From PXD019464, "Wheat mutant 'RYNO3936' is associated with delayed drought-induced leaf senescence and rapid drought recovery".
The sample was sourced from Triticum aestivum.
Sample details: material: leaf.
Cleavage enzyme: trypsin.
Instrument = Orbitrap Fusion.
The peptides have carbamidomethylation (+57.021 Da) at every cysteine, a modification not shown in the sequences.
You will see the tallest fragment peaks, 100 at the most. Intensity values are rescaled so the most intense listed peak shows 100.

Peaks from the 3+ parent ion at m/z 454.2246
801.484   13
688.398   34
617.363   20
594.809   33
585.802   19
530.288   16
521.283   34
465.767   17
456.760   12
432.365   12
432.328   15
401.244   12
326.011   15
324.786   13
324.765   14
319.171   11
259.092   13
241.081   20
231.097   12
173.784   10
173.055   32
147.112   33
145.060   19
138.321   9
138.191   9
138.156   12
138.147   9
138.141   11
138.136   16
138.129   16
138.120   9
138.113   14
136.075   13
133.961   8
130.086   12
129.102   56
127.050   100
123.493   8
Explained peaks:
147.11 → y1
617.36 → y5
688.40 → y6
801.48 → y7
401.24 → y7²⁺
465.77 → y8²⁺
530.29 → y9²⁺
594.81 → y10²⁺
173.06 → b2
129.10 → y1-H2O
130.09 → y1-NH3
456.76 → y8-H2O²⁺
521.28 → y9-H2O²⁺
585.80 → y10-H2O²⁺
145.06 → a2
231.10 → int(EE-CO)
241.08 → int(EE-H2O)
259.09 → int(EE)
Candidate sequences:
* GDEEELAKENVK: 0.99
Modified residues: none
Theoretical neutral mass: 1359.6518 Da
Mass error: +0.1 ppm
Intensity explained: 56%
Backbone bonds with an ion: 7 of 11
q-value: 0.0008
Precursor neutral mass: 1359.652 Da
Stretches of unproven order: G1-D2, K8-V11